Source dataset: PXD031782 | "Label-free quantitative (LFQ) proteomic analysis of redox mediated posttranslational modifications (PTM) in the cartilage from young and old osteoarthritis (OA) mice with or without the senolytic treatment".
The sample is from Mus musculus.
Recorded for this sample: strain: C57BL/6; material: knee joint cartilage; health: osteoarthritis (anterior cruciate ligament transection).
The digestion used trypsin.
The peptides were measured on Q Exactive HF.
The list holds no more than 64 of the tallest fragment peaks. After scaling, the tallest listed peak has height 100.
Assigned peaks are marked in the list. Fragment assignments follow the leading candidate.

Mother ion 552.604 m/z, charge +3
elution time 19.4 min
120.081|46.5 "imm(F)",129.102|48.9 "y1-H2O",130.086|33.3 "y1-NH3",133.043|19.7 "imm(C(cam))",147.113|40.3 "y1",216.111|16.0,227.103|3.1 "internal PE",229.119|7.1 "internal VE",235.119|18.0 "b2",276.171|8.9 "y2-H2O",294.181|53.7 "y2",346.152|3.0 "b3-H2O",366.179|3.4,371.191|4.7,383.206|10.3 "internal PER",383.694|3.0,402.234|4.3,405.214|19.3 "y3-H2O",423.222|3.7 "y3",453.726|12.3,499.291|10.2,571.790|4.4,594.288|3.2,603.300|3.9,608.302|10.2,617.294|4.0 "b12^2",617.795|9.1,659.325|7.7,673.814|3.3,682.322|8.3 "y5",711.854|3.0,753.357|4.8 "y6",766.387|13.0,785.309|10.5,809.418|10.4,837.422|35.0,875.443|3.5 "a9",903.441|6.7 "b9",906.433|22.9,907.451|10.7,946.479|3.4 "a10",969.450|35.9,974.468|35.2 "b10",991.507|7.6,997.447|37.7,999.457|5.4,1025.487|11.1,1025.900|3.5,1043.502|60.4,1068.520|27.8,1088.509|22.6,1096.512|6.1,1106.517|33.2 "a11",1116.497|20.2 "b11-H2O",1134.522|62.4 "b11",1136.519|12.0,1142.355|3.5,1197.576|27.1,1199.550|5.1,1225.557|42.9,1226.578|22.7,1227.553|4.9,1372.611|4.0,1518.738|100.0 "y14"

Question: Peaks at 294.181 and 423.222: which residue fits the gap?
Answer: Delta = 129.041; match: glutamate (E) (residue mass 129.043).

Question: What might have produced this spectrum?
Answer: HPERPGASAAC(+57.02)VEFK
ID confidence: very high

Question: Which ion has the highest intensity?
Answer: For m/z 1518.738, the assignment is y14: the last 14 residues (PERPGASAACVEFK), charge 1+.

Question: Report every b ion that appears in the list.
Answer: b2, b9, b10, b11 and b12.

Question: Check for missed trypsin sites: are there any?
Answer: There are none.

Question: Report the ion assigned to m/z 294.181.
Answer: The ion y2 accounts for m/z 294.181: the last 2 residues (FK), charge 1+.